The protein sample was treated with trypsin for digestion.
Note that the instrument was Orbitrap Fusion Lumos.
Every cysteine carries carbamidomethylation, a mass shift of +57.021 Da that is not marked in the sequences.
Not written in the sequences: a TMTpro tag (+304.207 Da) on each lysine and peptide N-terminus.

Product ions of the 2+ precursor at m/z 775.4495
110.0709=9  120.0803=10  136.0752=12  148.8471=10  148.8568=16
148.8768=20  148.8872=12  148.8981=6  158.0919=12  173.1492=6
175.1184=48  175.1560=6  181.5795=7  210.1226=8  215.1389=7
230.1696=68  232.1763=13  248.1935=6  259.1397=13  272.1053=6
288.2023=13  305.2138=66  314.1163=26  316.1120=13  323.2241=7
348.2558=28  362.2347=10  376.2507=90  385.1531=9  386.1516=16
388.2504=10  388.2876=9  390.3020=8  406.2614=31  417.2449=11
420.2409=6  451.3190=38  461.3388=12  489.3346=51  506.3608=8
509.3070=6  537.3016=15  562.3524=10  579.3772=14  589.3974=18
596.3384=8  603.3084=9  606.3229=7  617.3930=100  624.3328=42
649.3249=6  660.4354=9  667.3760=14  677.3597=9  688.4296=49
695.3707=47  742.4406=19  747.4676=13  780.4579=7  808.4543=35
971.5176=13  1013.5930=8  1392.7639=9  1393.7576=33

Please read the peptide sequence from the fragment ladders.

The neutral mass calculated from the precursor m/z 775.4495 and charge 2+ is 1548.884 Da.

The y series goes from the C-terminus, and its starting value is water plus a proton (19.018):
y1 451.3190: +432.3012 = K(+304.21)
y2 579.3772: +128.0582 = Q
y3 742.4406: +163.0634 = Y
y? 1013.5930: +271.1524 = an unresolved gap
From: last y ion; to: whole peptide (MH+); difference: 536.30 = possibly M + T, after taking off the terminal +304.21

We read the b series from the N-terminus, starting from a proton (1.007):
b1 406.2614: +405.2541 = T with the terminal +304.21
b2 537.3016: +131.0402 = M
b3 624.3328: +87.0312 = S
b4 695.3707: +71.0379 = A
b5 808.4543: +113.0836 = L/I
b6 971.5176: +163.0633 = Y
How far from the last b ion to MH+ minus water? 560.36 = possibly K(+304.21) + Q

Match = TMSAIYQK, mass (calc.) = 1548.883 Da. The ladders do not distinguish L from I.

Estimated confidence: very strong
Peaks accounted for: [(136.08, "Y immonium"), (305.21, "intact tag"), (406.26, "b1"), (451.32, "y1"), (509.31, "a2"), (537.30, "b2"), (562.35, "y2-NH3"), (579.38, "y2"), (596.34, "a3"), (606.32, "b3-H2O"), (624.33, "b3"), (667.38, "a4"), (677.36, "b4-H2O"), (695.37, "b4"), (742.44, "y3"), (780.46, "a5"), (808.45, "b5"), (971.52, "b6"), (1013.59, "y6")]